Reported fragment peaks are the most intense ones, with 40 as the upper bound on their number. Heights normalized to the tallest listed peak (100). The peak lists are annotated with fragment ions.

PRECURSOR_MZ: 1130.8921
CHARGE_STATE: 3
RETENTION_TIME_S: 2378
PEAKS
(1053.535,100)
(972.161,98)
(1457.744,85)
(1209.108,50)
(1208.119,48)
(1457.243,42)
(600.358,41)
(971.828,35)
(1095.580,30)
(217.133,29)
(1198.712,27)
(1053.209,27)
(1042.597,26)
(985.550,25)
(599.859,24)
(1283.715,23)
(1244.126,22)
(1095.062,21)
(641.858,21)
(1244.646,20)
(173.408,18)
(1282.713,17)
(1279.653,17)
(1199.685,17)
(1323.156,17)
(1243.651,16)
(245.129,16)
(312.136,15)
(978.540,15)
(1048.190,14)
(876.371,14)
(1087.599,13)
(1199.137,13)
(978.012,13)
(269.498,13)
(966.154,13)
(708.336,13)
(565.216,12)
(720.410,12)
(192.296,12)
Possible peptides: unidentified
Observed mass: 3389.654 Da

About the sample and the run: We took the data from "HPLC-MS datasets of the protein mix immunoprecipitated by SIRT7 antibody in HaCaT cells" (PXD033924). Sampled organism(s): Homo sapiens. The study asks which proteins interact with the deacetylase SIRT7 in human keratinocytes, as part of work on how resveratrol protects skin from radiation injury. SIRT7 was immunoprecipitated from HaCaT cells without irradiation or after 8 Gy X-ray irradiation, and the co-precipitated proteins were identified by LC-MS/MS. The sample: strain: HaCaT; material: keratinocyte cell lysate; medium: DMEM with 10% fetal bovine serum. Cleavage enzyme: trypsin. Acquired on Orbitrap Fusion with HCD.